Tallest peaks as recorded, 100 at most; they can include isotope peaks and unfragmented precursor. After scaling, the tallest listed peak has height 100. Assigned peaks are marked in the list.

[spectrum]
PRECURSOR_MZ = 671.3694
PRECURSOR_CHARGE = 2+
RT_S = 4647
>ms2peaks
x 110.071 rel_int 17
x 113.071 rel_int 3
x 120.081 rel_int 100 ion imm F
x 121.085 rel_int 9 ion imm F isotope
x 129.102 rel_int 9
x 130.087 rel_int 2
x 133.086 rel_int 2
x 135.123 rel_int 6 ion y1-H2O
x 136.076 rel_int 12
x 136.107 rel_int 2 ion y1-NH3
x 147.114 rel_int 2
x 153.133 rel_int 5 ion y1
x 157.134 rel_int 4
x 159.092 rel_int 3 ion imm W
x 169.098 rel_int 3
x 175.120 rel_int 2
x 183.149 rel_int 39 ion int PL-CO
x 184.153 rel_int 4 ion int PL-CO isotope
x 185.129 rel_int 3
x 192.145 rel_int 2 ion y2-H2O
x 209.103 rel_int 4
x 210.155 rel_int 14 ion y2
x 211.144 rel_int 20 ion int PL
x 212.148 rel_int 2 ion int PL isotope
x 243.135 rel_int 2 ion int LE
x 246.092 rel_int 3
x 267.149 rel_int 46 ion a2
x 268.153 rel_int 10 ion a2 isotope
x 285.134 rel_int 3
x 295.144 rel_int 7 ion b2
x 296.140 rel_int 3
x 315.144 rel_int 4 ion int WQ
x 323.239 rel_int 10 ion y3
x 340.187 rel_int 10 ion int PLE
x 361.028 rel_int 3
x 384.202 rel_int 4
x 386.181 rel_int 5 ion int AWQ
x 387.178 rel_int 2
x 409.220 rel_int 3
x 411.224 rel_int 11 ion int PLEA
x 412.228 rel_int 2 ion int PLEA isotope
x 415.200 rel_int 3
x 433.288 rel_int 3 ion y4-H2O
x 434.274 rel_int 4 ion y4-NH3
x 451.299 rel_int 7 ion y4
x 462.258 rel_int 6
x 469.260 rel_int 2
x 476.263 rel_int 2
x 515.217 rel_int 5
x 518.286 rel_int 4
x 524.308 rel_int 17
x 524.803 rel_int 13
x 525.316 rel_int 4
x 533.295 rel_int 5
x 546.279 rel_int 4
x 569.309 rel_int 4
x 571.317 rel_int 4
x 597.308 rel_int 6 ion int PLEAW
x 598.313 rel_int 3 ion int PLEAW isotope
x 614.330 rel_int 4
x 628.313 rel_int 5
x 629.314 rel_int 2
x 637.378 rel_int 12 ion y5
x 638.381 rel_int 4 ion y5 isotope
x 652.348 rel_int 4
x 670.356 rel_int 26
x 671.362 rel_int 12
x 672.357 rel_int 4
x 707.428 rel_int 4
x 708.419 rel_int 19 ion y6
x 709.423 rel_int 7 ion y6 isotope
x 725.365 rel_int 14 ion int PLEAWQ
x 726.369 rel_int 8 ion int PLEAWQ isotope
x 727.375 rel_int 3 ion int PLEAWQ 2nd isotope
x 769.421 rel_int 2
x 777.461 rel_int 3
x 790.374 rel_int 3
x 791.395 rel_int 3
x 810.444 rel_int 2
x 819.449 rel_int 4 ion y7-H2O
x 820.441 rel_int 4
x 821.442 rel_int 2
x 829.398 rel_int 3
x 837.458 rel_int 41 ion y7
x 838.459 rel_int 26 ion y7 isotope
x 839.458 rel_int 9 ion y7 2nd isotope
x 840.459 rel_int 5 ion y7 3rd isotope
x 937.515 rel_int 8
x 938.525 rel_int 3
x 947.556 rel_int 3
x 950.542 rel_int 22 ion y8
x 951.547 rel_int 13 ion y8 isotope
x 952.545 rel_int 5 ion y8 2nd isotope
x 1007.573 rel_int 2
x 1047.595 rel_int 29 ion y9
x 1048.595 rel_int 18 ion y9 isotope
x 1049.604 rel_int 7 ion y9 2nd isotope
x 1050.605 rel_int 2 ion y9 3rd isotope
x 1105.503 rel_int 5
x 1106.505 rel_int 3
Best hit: FFPLEAWQIGK[+6.0201] (99%)
PTMs: a heavy SILAC label on K11; Molecular formula: C61[13C]6H94N14O15; Explained intensity: 69%; Backbone bonds with an ion: 9 of 10; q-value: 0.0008; Residues the ladder does not order: none

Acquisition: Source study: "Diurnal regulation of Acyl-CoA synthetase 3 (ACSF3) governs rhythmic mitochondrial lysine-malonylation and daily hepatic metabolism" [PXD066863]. Source species: Mus musculus. Conditions of this sample: material: liver; genotype: Acsf3 knockdown (sh-Acsf3); time: 21 hour; extract: anti-malonyl-lysine antibody enrichment; spike-in: heavy SILAC liver reference mix. enzyme=trypsin. Instrument used: Orbitrap Exploris 480. Fragmentation used: HCD.